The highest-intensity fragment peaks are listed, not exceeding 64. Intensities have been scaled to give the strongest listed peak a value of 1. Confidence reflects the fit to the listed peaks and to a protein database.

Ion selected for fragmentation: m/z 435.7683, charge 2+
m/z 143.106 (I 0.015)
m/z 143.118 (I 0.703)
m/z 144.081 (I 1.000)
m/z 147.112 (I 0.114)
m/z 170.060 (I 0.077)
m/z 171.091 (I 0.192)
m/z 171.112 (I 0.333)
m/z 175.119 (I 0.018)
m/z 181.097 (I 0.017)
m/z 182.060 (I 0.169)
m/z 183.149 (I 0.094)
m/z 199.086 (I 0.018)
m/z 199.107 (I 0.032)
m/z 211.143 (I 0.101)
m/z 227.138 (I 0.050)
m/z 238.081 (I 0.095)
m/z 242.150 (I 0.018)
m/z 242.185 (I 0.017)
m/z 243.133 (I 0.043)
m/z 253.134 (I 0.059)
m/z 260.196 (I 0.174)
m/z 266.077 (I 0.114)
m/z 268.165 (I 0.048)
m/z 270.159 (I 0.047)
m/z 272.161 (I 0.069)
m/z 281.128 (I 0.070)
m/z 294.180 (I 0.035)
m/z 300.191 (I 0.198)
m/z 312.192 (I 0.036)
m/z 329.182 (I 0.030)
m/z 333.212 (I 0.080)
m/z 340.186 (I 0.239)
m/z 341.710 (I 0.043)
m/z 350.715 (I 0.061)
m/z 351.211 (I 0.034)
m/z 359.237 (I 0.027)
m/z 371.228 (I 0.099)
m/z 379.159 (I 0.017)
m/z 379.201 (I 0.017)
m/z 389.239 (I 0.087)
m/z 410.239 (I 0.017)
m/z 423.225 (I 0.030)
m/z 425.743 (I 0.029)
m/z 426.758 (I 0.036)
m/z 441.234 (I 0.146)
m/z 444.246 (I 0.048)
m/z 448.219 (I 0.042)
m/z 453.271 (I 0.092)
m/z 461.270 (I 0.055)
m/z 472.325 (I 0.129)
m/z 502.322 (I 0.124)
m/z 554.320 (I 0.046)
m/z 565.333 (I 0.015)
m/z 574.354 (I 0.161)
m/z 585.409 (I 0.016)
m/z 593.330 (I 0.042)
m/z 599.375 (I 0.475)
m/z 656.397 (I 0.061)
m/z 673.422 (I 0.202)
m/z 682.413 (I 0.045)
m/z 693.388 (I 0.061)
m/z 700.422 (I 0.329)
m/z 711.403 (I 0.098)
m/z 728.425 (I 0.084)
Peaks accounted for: [(143.118, "a2"), (147.112, "y1"), (171.112, "b2"), (181.097, "int. TP-H2O"), (183.149, "int. PL-CO"), (199.107, "int. TP"), (211.143, "int. PL"), (242.185, "y2-H2O"), (243.133, "int. LE"), (260.196, "y2"), (272.161, "b3"), (294.180, "int. ITP-H2O"), (300.191, "y5 2+"), (312.192, "int. ITP"), (340.186, "int. PLE"), (341.710, "y6-H2O 2+"), (350.715, "y6 2+"), (371.228, "y3-H2O"), (389.239, "y3"), (426.758, "precursor-H2O 2+"), (441.234, "int. TPLE"), (453.271, "int. PLEL"), (502.322, "y4"), (593.330, "b6-H2O"), (599.375, "y5"), (682.413, "y6-H2O"), (700.422, "y6")]
Possible peptides:
#1 GITPLELK (0.99)
Modifications: none | Calculated mass: 869.5222 Da | Error: -0.2 ppm | Matched intensity: 54% | Bond coverage: 6 of 7 | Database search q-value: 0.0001 | Protein: Histidine ammonia-lyase (B9G79_05545, A0A1Z3N6K1) | Location: 179-186 | Precursor neutral mass: 869.522 Da | Order taken from the database: G1-I2

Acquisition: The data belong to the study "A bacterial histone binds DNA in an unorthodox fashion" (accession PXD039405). Conditions of this sample: organism: Bdellovibrio bacteriovorus; material: cells; extract: whole cell extract; method: Q Exactive, HCD, 120 min gradient. The digesting enzyme was trypsin. Fragmentation: HCD.